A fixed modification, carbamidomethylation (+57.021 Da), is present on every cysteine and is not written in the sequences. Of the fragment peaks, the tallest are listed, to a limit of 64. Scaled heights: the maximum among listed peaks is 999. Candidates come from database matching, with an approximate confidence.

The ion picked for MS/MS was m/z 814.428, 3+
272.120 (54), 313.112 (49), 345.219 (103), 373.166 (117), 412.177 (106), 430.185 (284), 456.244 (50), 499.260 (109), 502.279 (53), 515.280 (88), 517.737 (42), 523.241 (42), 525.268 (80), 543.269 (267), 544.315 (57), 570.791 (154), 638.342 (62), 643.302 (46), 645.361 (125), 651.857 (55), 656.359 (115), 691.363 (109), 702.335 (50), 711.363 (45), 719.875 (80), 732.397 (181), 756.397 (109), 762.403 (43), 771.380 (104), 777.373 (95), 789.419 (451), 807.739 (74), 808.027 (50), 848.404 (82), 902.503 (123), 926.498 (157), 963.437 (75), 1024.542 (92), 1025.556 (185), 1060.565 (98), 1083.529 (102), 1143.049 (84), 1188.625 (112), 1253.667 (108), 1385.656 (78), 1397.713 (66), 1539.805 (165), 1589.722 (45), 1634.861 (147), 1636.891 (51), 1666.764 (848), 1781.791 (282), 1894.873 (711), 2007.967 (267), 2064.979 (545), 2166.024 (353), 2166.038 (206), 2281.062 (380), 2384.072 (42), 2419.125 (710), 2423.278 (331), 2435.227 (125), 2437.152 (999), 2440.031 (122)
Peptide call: GIDAKDVNIVDIQGTIGSTAQIGR
Match probability: 99%
Chemical formula: C103H177N31O37; Monoisotopic mass: 2440.2922 Da; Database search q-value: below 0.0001; Precursor neutral mass: 2440.262 Da; Stretches of unproven order: G1-I9, A20-Q21, I22-R24
Identified fragments:
- y3+, 345.219
- int VDIQ, 456.244
- y10++, 502.279
- y5+, 544.315
- b11++, 570.791
- y6+, 645.361
- b13++, 691.363
- b14-NH3++, 711.363
- b14++, 719.875
- y7+, 732.397
- y8+, 789.419
- y9+, 902.503
- b9+, 926.498
- b10+, 1025.556
- y11+, 1060.565
- y12+, 1188.625
- b12+, 1253.667
- b15+, 1539.805
- b16-H2O+, 1634.861

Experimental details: The proteins had been digested by trypsin.